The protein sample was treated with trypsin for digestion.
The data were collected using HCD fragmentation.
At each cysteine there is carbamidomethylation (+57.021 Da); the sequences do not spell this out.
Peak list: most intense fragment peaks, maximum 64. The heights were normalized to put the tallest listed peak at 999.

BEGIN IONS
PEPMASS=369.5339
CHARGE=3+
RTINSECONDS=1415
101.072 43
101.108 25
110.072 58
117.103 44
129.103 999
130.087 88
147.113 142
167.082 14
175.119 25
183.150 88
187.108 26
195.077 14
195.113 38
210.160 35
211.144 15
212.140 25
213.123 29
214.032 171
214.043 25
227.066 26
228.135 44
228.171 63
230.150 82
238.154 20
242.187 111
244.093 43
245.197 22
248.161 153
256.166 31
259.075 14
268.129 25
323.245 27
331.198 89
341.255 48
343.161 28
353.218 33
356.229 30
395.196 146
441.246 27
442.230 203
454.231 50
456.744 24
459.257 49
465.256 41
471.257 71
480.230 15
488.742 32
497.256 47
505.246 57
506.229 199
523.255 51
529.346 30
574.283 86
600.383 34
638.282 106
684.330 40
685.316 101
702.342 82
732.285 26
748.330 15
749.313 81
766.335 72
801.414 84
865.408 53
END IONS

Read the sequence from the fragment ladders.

Precursor m/z = 369.5339, charge = 3+, neutral mass = 1105.580 Da.

y series, C-terminal end first, starting from the mass of water plus a proton (19.018):
y1 147.113: +128.095 = K
y2 248.161: +101.048 = T
y3 395.196: +147.035 = M(+15.99)
y4 523.255: +128.059 = Q
y5 638.282: +115.027 = D
y6 766.335: +128.053 = Q
y7 865.408: +99.073 = V
Subtracting the last y ion from MH+: 241.18 = a gap (could be K + L/I, in either order)

The b series goes from the N-terminus, and its starting value is a proton (1.007):
b2 242.187: +241.180 = a gap (could be K + L/I, in either order)
b3 341.255: +99.068 = V

From these steps alone: (241.180 Da)VQDQM[+15.9949]TK.

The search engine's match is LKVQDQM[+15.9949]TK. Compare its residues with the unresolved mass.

241.180 Da is LK, whose residues add up to 241.179.
Calculated mass 1105.580 Da; observed 1105.580 Da.

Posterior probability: 0.99
Assignments: 147.113 -> y1+, 248.161 -> y2+, 395.196 -> y3+, 523.255 -> y4+, 638.282 -> y5+, 766.335 -> y6+, 865.408 -> y7+, 497.256 -> y8++, 242.187 -> b2+, 341.255 -> b3+, 129.103 -> y1-H2O+, 130.087 -> y1-NH3+, 230.150 -> y2-H2O+, 331.198 -> y3-CH4SO+, 459.257 -> y4-CH4SO+, 505.246 -> y4-H2O+, 506.229 -> y4-NH3+, 574.283 -> y5-CH4SO+, 702.342 -> y6-CH4SO+, 748.330 -> y6-H2O+, 749.313 -> y6-NH3+, 801.414 -> y7-CH4SO+, 465.256 -> y8-CH4SO++, 488.742 -> y8-NH3++, 323.245 -> b3-H2O+, 343.161 -> int(VQD), 356.229 -> int(KVQ), 471.257 -> int(KVQD), 101.072 -> imm Q, 101.108 -> imm K